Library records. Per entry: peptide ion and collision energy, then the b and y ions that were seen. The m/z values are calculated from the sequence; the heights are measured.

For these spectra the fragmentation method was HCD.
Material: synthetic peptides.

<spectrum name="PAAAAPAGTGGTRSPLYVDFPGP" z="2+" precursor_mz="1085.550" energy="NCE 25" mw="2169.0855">
<m_z>116.071 169.097 173.092 240.134 270.145 311.171 382.208 417.213 479.261 631.309 688.868 708.367 770.399 819.934 877.447 894.949 907.456 950.981 999.508 1004.509 1028.018 1079.559 1166.591 1376.728 1405.711 1462.733 1539.791 1620.802 1638.860 1753.887 1788.891 1859.929 1900.955</m_z>
<int>6.3 7.9 12.2 17.6 100.0 31.3 37.4 18.3 2.7 3.8 2.6 2.0 5.3 3.0 24.9 5.2 2.8 12.9 3.4 1.9 6.1 2.2 4.3 4.1 1.8 2.5 5.4 3.5 5.7 13.5 19.3 1.7 17.1</int>
<ann>"y1" "b2" "y2" "b3" "y3" "b4" "b5" "y4" "b6" "y6" "b16²⁺" "b9" "b17²⁺" "b18²⁺" "b19²⁺" "y18²⁺" "y8" "b20²⁺" "b21²⁺" "y9" "b22²⁺" "b13" "b14" "b16" "y13" "y14" "b17" "y16" "b18" "b19" "y18" "y19" "b20"</ann>
</spectrum>

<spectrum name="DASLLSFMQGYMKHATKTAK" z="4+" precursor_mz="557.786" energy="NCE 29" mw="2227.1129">
<m_z>147.113 187.071 274.103 387.187 498.923 547.946 576.957 589.821 614.652 618.332 652.346 681.357 682.361 747.881 821.416 864.932 921.474 1015.572</m_z>
<int>63.8 66.3 27.1 9.0 11.4 24.4 67.2 8.6 92.8 55.2 23.3 40.1 47.5 59.3 48.1 100.0 53.1 12.6</int>
<ann>"y1" "b2" "b3" "b4" "y13³⁺" "y14³⁺" "y15³⁺" "y10²⁺" "y16³⁺" "y11²⁺" "y17³⁺" "y18³⁺" "y12²⁺" "y13²⁺" "y14²⁺" "y15²⁺" "y16²⁺" "y9"</ann>
</spectrum>

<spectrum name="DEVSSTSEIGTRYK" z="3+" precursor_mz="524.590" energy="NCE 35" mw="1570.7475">
<m_z>147.113 245.077 310.176 369.219 527.780 571.296 614.812 624.346 664.346 737.430 866.473 953.505</m_z>
<int>100.0 77.5 9.5 10.5 10.3 8.9 37.3 47.6 20.4 25.1 11.0 22.8</int>
<ann>"y1" "b2" "y2" "y6²⁺" "y9²⁺" "y10²⁺" "y11²⁺" "y5" "y12²⁺" "y6" "y7" "y8"</ann>
</spectrum>

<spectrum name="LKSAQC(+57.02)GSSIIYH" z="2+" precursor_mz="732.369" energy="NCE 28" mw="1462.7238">
<m_z>156.077 242.186 319.140 329.218 400.255 432.224 460.219 516.761 528.314 532.745 545.308 611.780 632.340 654.834 675.827 688.345 719.372 745.366 776.394 832.398 919.430 936.424 1032.514 1064.483 1135.520 1145.598 1222.552 1308.662</m_z>
<int>100.0 27.9 68.0 9.1 4.2 17.5 1.7 1.9 6.5 2.2 3.7 1.5 4.2 1.2 21.2 4.9 3.9 2.3 12.9 3.3 8.3 20.4 20.1 7.9 12.2 30.4 47.3 24.4</int>
<ann>"y1" "b2" "y2" "b3" "b4" "y3" "b9²⁺" "b10²⁺" "b5" "y9²⁺" "y4" "y11²⁺" "y5" "b12²⁺" "y12²⁺" "b6" "y6" "b7" "y7" "b8" "b9" "y8" "b10" "y9" "y10" "b11" "y11" "b12"</ann>
</spectrum>

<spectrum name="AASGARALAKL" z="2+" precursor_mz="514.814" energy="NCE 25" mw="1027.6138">
<m_z>132.102 143.081 230.114 260.197 331.234 443.777 449.267 479.296 698.394 769.432 799.515 886.547 897.526</m_z>
<int>7.5 21.8 5.6 20.9 7.0 34.8 26.6 9.3 36.8 100.0 7.6 18.2 11.3</int>
<ann>"y1" "b2" "b3" "y2" "y3" "y9²⁺" "b10²⁺" "y10²⁺" "b8" "b9" "y8" "y9" "b10"</ann>
</spectrum>

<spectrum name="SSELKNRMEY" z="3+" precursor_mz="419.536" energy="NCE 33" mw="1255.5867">
<m_z>175.071 182.081 304.114 330.172 408.222 420.705 477.247 541.769 585.285 598.265 659.336 712.308 840.403 953.487</m_z>
<int>19.0 76.5 4.7 5.6 10.3 18.4 24.4 5.3 29.2 16.5 24.9 100.0 78.4 30.5</int>
<ann>"b2" "y1" "b3" "b6²⁺" "b7²⁺" "y6²⁺" "y7²⁺" "y8²⁺" "y9²⁺" "y4" "b6" "y5" "y6" "y7"</ann>
</spectrum>

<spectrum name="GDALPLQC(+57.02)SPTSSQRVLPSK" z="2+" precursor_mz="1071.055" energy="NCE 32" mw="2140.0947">
<m_z>147.113 244.093 331.198 357.177 444.282 454.230 787.901 892.970 985.030 1199.674 1286.706 1446.737 1574.796 1784.932 1810.912</m_z>
<int>20.7 39.7 51.5 7.0 8.0 6.7 7.4 100.0 9.8 34.3 27.1 28.1 8.5 33.1 9.9</int>
<ann>"y1" "b3" "y3" "b4" "y4" "b5" "y14²⁺" "y16²⁺" "y18²⁺" "y11" "y12" "y13" "y14" "y16" "b17"</ann>
</spectrum>

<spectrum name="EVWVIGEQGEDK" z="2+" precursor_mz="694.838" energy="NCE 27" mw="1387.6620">
<m_z>147.113 229.118 262.140 391.182 415.198 438.209 448.204 487.743 514.266 576.262 580.783 627.350 630.317 684.372 705.305 762.326 813.414 875.411 941.473 974.479 998.494 1127.537 1160.558</m_z>
<int>1.6 14.8 5.3 1.1 43.4 2.8 8.4 0.9 28.8 8.0 14.4 4.7 0.6 0.9 8.0 100.0 0.6 90.2 0.3 30.9 0.2 0.3 21.2</int>
<ann>"y1" "b2" "y2" "y3" "b3" "y8²⁺" "y4" "y9²⁺" "b4" "y5" "y10²⁺" "b5" "y11²⁺" "b6" "y6" "y7" "b7" "y8" "b8" "y9" "b9" "b10" "y10"</ann>
</spectrum>

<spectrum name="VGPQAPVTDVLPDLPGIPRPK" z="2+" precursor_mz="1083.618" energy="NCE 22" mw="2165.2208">
<m_z>244.166 382.208 453.246 497.319 550.298 649.367 667.425 750.414 764.478 857.499 865.441 877.562 893.017 962.039 964.510 992.589 1005.573 1034.083 1077.594 1089.641 1202.726 1289.674 1301.794 1402.758 1416.821 1499.810 1517.869 1616.937 1669.916 1713.990 1785.027</m_z>
<int>2.2 9.8 73.6 35.3 6.0 15.4 2.8 7.0 60.7 31.1 21.5 70.5 14.7 5.0 21.9 2.5 58.7 14.5 66.0 100.0 20.8 39.6 18.7 23.2 8.9 1.7 13.7 3.2 10.4 69.2 6.5</int>
<ann>"y2" "b4" "b5" "y4" "b6" "b7" "y6" "b8" "y7" "y16²⁺" "b9" "y8" "y17²⁺" "b19²⁺" "b10" "y9" "y19²⁺" "y20²⁺" "b11" "y10" "y11" "b13" "y12" "b14" "y13" "b15" "y14" "y15" "b17" "y16" "y17"</ann>
</spectrum>

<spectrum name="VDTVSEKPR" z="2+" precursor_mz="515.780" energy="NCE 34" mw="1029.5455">
<m_z>175.119 215.103 272.172 308.674 316.150 400.267 408.732 466.246 529.309 616.341 715.410 816.457 931.484</m_z>
<int>8.2 30.1 10.3 8.4 31.4 12.8 14.3 16.4 12.7 100.0 16.7 40.2 30.3</int>
<ann>"y1" "b2" "y2" "y5²⁺" "b3" "y3" "y7²⁺" "y8²⁺" "y4" "y5" "y6" "y7" "y8"</ann>
</spectrum>